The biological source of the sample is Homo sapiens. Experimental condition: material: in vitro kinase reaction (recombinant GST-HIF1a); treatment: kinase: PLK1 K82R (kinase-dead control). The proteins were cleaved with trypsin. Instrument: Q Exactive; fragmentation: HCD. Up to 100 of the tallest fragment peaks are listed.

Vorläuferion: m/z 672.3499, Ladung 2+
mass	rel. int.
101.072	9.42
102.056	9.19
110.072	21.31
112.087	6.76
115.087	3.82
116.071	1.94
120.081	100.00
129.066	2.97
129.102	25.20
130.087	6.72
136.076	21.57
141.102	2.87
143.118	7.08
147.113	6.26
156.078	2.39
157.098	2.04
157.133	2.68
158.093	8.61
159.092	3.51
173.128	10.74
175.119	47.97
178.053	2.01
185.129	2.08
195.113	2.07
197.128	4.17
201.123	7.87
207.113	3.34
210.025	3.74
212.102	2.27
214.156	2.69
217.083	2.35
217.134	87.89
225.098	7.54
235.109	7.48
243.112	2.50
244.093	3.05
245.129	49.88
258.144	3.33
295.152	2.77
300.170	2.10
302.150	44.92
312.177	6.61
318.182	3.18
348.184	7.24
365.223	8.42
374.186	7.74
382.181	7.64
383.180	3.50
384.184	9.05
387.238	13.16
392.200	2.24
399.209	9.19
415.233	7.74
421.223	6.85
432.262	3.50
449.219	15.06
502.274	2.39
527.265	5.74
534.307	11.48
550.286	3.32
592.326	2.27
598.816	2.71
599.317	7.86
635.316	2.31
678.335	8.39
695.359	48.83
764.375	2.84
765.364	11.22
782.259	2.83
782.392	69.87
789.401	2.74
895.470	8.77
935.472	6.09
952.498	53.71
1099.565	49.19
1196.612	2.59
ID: FPFGISPAQSHR (confidence 0.99)
Precursor error: +5.2 ppm
Backbone bonds with an ion: 10 of 11
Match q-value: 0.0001
Protein: AT-rich interactive domain-containing protein 1A (ARID1A, O14497)
Position in protein: 1939-1950
Organism: Homo sapiens
Explained peaks: 120.081 (immonium F), 217.134 (a2), 782.392 (y7), 952.498 (y9), 245.129 (b2), 1099.565 (y10), 695.359 (y6), 175.119 (y1), 302.150 (internal-PFG), 110.072 (immonium H), 449.219 (b4), 765.364 (y7-NH3), 173.128 (internal-IS-CO), 101.072 (immonium Q), 399.209 (y3), 895.470 (y8), 158.093 (y1-NH3), 678.335 (y6-NH3), 201.123 (internal-IS), 599.317 (internal-PFGISP), 374.186 (b3-H2O), 415.233 (internal-PFGI), 382.181 (y3-NH3), 225.098 (internal-SH), 348.184 (y6^2+), 421.223 (a4), 112.087 (immonium R-NH3), 312.177 (y2), 935.472 (y9-NH3), 527.265 (y4), 258.144 (internal-GIS), 550.286 (y10^2+), 318.182 (internal-FGI), 764.375 (y7-H2O), 295.152 (y2-NH3), 598.816 (y11^2+), 1196.612 (y11), 392.200 (b3)